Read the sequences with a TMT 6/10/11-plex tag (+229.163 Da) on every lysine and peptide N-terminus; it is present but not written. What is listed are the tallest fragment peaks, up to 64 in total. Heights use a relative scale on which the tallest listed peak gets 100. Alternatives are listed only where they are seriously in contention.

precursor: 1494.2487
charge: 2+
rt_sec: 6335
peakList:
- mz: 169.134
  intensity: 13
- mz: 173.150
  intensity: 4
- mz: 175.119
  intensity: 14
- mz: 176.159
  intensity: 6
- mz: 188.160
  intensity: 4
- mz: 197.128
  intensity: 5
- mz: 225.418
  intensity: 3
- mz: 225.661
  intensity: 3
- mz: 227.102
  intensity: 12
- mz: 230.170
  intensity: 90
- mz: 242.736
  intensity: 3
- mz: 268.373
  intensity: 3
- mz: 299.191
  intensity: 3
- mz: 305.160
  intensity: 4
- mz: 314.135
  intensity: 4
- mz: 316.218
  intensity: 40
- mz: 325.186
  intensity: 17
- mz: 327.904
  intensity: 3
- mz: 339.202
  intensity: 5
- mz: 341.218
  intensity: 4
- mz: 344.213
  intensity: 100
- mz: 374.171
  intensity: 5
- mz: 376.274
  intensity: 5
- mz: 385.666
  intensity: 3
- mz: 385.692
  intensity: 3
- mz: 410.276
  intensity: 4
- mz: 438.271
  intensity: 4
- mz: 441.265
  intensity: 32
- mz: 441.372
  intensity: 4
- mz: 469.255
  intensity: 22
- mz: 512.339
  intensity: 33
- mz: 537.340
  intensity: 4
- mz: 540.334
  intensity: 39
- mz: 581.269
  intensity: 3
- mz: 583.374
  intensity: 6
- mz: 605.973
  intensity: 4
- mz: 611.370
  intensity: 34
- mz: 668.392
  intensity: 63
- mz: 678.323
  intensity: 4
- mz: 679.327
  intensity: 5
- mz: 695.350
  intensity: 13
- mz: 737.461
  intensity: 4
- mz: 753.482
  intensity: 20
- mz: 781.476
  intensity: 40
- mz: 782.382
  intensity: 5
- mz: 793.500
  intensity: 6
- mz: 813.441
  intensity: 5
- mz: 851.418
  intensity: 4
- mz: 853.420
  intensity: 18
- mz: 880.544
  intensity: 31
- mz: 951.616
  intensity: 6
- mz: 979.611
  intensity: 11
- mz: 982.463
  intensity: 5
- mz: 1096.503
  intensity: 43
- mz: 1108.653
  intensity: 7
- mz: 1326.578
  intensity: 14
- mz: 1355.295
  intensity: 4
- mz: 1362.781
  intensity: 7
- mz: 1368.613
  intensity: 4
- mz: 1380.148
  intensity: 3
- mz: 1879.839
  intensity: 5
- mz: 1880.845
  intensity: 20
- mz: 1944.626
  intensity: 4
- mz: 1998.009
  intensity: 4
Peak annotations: 169.134 -> PV-CO internal; 175.119 -> y1; 197.128 -> PV internal; 227.102 -> EP internal; 230.170 -> whole tag; 305.160 -> y2-NH3; 314.135 -> SPE internal; 316.218 -> a1; 325.186 -> PVAG internal; 339.202 -> PIQ internal; 341.218 -> VAGI internal; 344.213 -> b1; 374.171 -> PEF internal; 438.271 -> PVAGI internal; 441.265 -> b2; 469.255 -> y3; 512.339 -> a3; 537.340 -> PVAGIV internal; 540.334 -> b3; 581.269 -> y4-NH3; 583.374 -> a4; 611.370 -> b4; 668.392 -> b5; 678.323 -> y5-NH3; 695.350 -> y5; 753.482 -> a6; 781.476 -> b6; 782.382 -> y6; 853.420 -> y7; 880.544 -> b7; 951.616 -> a8; 979.611 -> b8; 982.463 -> y8; 1096.503 -> y9; 1108.653 -> b9; 1879.839 -> y17
Possible sequences:
  NPVAGIVVEPIQSEGGDNEASPEFFR (99%)
PTMs: only the fixed ones; Formula: C129[13C]4H204N33[15N]O44; Theoretical neutral mass: 2986.4875 Da; Error: -1.6 ppm; Matched intensity: 84%; Backbone bonds with an ion: 16 of 25; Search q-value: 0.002

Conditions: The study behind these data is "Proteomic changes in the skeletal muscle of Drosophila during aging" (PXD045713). organism=Drosophila melanogaster. Recorded for this sample: run type: fraction series; strain: w1118; material: thorax (skeletal muscle), male; mixed conditions: age 1 week and 8 weeks; fraction: 15. The digest was prepared with trypsin. Tandem mass spectra were obtained on Orbitrap Fusion by means of HCD fragmentation.